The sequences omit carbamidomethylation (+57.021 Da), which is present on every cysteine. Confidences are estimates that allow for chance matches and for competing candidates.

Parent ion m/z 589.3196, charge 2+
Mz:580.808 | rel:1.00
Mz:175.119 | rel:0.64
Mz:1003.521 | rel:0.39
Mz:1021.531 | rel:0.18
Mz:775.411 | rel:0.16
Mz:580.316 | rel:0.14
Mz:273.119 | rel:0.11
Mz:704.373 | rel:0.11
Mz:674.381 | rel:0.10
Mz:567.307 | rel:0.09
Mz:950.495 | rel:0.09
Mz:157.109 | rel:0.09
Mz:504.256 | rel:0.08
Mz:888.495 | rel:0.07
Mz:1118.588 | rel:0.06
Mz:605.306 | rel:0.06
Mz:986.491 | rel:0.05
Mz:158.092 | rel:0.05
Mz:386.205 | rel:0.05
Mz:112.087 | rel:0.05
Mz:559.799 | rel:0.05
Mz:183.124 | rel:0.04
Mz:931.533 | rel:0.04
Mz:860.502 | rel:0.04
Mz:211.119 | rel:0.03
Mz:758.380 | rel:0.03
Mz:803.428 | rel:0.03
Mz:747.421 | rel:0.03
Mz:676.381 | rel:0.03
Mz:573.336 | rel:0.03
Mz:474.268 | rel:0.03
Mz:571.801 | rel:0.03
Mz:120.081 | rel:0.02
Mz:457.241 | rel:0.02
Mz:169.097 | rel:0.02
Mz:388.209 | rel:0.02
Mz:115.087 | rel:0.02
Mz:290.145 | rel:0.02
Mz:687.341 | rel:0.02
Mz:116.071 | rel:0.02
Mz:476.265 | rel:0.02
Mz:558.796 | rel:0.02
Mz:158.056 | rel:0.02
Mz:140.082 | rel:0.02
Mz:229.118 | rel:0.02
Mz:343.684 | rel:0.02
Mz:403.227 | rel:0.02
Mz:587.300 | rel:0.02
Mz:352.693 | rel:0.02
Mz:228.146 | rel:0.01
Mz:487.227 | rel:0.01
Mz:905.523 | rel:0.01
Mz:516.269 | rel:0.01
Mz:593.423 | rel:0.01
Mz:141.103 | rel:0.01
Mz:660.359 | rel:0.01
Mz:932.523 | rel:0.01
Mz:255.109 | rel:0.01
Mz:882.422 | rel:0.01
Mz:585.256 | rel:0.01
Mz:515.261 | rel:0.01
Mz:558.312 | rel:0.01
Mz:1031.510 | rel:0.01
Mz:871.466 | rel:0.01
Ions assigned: 175.119 [y1], 290.145 [y2], 403.227 [y3], 474.268 [y4], 573.336 [y5], 674.381 [y6], 803.428 [y7], 950.495 [y8], 1021.531 [y9], 228.146 [b2], 504.256 [b4], 605.306 [b5], 704.373 [b6], 352.693 [b6 2+], 775.411 [b7], 388.209 [b7 2+], 888.495 [b8], 1003.521 [b9], 157.109 [y1-H2O], 158.092 [y1-NH3], 273.119 [y2-NH3], 386.205 [y3-NH3], 457.241 [y4-NH3], 211.119 [b2-NH3], 487.227 [b4-NH3], 687.341 [b6-NH3], 343.684 [b6-H2O 2+], 758.380 [b7-NH3], 871.466 [b8-NH3], 986.491 [b9-NH3], 476.265 [a4], 676.381 [a6], 860.502 [a8], 580.316 [p-H2O 2+], 580.808 [p-NH3 2+], 229.118 [internal LD], 112.087 [immonium R-NH3], 120.081 [immonium F]
Candidate peptides:
1. RAFETVALDR (confidence 99%)
Modified residues: none | Error: -0.4 ppm | Matched intensity: 86% | Precursor neutral mass: 1176.625 Da

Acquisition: Sample details: run type: standard. Method used for fragmentation: HCD. Material: synthetic peptides.